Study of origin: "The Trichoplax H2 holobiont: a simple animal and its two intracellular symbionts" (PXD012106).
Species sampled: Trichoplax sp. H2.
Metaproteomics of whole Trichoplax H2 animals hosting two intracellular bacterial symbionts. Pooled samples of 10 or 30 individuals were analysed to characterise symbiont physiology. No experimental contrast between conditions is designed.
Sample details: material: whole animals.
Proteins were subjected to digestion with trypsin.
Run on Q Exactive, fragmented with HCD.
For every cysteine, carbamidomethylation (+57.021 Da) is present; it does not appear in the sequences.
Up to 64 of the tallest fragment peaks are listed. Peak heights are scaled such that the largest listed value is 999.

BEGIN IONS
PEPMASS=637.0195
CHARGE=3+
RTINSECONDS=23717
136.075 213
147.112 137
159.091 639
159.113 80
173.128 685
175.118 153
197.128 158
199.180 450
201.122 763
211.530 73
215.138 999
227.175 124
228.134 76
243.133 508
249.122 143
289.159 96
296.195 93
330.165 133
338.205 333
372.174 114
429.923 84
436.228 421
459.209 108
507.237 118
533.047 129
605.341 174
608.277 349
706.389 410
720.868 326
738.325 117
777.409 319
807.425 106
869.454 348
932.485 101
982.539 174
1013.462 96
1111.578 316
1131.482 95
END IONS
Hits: {"ELLLSLEELYTGCIKK": 0.99}
Elemental formula: C86H145N19O27S
Calculated mass: 1908.0278 Da
Bonds covered: 9 of 15
Source protein: DnaJ homolog subfamily B member 13 (TRIADDRAFT_25148, B3RYC3)
Protein positions: 142-157
Residues whose order the peaks leave open: E1-L2, S5-E7, G12-K15
Peak labels: a2+ = 215.14 | int(LS) = 201.12 | int(LS-CO) = 173.13 | b2+ = 243.13 | int(LL-CO) = 199.18 | y6+ = 706.39 | y7+ = 869.45 | b3-H2O+ = 338.21 | y12++ = 720.87 | y13++ = 777.41 | y9+ = 1111.58 | Imm-Y = 136.08 | y8+ = 982.54 | y5+ = 605.34 | y1+ = 147.11 | int(SLE) = 330.17 | int(LL) = 227.18 | int(LEE) = 372.17 | int(SLEE) = 459.21